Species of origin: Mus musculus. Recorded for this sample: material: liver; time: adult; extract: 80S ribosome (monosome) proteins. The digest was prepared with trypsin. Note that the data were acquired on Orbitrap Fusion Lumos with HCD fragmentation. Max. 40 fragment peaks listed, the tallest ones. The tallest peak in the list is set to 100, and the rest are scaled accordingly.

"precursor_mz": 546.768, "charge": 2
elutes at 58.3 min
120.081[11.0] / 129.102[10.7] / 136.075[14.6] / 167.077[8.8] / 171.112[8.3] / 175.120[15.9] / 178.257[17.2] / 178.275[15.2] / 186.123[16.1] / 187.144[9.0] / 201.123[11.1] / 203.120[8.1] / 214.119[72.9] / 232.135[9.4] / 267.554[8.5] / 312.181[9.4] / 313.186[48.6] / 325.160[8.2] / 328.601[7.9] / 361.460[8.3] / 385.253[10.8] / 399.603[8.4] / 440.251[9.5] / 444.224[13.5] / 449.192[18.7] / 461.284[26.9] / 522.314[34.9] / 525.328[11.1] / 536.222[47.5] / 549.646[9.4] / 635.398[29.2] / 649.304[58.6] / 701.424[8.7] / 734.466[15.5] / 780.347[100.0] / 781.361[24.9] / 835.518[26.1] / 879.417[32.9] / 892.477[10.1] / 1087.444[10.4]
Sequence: (+43.01)-AVVMISC(+57.02)NR
ID confidence: very likely
Close rivals: nothing close
Modified residues: carbamylation on the N-terminus and carbamidomethylation on C7
Calculated monoisotopic mass: 1091.5216 Da
Explained intensity: 54%
From protein: Cation-dependent mannose-6-phosphate receptor (M6pr, P24668)
Protein positions: 140-148
Protein's organism: Mus musculus
Observed mass: 1091.521 Da
Explained peaks:
ion	m/z
y1	175.120
a2	186.123
internal IS	201.123
b2	214.119
b3	313.186
y5(2+)	325.160
b4	444.224
y3	449.192
y4	536.222
y5	649.304
y6	780.347
y7	879.417